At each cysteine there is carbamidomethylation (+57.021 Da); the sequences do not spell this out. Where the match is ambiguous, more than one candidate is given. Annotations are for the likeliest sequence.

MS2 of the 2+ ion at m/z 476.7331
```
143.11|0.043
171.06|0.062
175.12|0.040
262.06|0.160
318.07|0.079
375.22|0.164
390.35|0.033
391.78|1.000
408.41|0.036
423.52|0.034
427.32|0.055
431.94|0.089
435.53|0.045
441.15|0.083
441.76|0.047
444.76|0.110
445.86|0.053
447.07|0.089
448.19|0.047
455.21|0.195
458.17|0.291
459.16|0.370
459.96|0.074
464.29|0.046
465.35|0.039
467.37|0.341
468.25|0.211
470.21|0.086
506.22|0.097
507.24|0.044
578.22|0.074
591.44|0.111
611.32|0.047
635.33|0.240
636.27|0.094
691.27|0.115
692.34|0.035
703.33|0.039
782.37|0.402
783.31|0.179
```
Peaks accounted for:
* 175.12 = y1 +R
* 262.06 = y2 +S
* 375.22 = y3 +L
* 506.22 = y4 +M
* 635.33 = y5 +E
* 782.37 = y6 +M[Oxidation]
* 391.78 = y6++
* 441.15 = y7++ +V
* 171.06 = b2 +AV
* 318.07 = b3 +M[Oxidation]
* 447.07 = b4 +E
* 578.22 = b5 +M
* 691.27 = b6 +L
* 143.11 = a2
* 467.37 = precursor-H2O++
* 507.24 = y4 M+1
* 636.27 = y5 M+1
* 692.34 = b6 M+1
* 783.31 = y6 M+1
Ranked matches:
* AVM[Oxidation]EMLSR [0.99]
PTMs: oxidation on M3 | Calculated monoisotopic mass: 951.4518 Da | Error: -0.1 ppm | Intensity explained: 62%

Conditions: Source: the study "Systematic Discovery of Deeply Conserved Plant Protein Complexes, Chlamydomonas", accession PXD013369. This sample is of Chlamydomonas reinhardtii origin. Sample details: run type: fraction series; strain: UTEX 2337 (cell wall-less); material: whole cells; extract: nuclear extract (CelLytic PN kit); method: size exclusion fractionation (BioSep-SEC-s4000), Orbitrap Fusion; fraction: 14. Digestion: trypsin. Fragment tolerance: 0.5 m/z.